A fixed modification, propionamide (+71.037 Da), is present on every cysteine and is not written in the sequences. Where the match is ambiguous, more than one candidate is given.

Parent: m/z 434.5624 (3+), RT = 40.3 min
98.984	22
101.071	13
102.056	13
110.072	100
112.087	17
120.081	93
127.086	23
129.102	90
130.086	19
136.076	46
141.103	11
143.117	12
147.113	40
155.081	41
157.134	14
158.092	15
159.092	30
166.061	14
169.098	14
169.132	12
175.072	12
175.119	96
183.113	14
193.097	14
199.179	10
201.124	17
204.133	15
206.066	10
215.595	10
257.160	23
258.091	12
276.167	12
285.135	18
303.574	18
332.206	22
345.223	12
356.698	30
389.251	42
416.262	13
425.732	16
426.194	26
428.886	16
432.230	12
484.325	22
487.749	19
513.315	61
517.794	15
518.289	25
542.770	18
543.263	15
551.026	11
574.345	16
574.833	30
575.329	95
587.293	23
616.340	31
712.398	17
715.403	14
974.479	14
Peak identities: y1 +R (175.119), y2 +T (276.167), y3 +L (389.251), y4 +W (575.329), y5 +H (712.398), y5^2 (356.698), y7 +DF (974.479), y7^2 (487.749), y9^2 +AQ (587.293), y1-NH3 (158.092), y8-H2O^2 (542.770), y8-NH3^2 (543.263), b2-NH3 (183.113), b4-NH3 (426.194), prec-NH3^3 (428.886), FH internal (285.135), imm(Q) (101.071), imm(H) (110.072), imm(R-NH3) (112.087), imm(F) (120.081), imm(W) (159.092)
Best hit: KAQDFHWLTR
How sure: 99%
Chemical formula: C60H88N18O15 | Calculated mass: 1300.6677 Da | Bond coverage: 7 of 9 | Species: Bos taurus | Measured neutral mass: 1300.665 Da

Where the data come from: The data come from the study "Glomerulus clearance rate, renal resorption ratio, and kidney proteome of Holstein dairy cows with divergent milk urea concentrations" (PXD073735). organism=Bos taurus. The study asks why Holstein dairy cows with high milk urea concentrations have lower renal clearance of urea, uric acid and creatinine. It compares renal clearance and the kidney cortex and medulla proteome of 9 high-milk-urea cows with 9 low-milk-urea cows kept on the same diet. Experimental condition: strain: German Holstein; material: kidney cortex and medulla; medium: total mixed ration, 15% crude protein. Digestion: trypsin. Data were collected on Q Exactive HF.